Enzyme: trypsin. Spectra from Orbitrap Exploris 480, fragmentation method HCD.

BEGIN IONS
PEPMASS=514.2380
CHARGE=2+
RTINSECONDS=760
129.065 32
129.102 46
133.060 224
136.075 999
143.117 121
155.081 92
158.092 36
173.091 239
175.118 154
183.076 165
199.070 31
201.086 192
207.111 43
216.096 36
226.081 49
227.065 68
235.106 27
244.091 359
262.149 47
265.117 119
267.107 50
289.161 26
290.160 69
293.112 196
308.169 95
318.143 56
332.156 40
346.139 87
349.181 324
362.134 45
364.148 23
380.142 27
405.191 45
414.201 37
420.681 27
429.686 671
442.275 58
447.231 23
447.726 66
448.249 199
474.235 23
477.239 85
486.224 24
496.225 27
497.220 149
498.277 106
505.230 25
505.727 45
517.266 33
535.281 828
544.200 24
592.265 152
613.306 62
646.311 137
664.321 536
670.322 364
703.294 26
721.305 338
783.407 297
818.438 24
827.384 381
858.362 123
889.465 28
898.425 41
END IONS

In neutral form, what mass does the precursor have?
Applying (m/z − 1.00728) × 2 yields 1026.461 Da.

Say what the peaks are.
- 136.075: Y immonium
- 158.092: y(1)-17
- 173.091: a(2)
- 175.118: y(1)
- 183.076: b(2)-18
- 201.086: b(2)
- 207.111: internal AY-28
- 235.106: internal AY
- 262.149: y(2)
- 265.117: internal YE-28
- 293.112: internal YE
- 332.156: y(3)-17
- 346.139: b(3)-18
- 349.181: y(3)
- 362.134: internal YES-18
- 364.148: b(3)
- 380.142: internal YES
- 405.191: y(7)-18^2+
- 448.249: y(4)
- 505.230: precursor-18^2+
- 505.727: precursor-17^2+
- 517.266: y(5)-18
- 535.281: y(5)
- 646.311: y(6)-18
- 664.321: y(6)
- 827.384: y(7)
- 898.425: y(8)

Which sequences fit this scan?
EAYESVSSR
Posterior probability: 0.99

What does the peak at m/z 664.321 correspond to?
The identity of the m/z 664.321 peak is y(6): the last 6 residues (ESVSSR), charge 1+.

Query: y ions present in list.
y1, y2, y3, y4, y5, y6, y7 and y8.

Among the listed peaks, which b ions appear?
b2 and b3.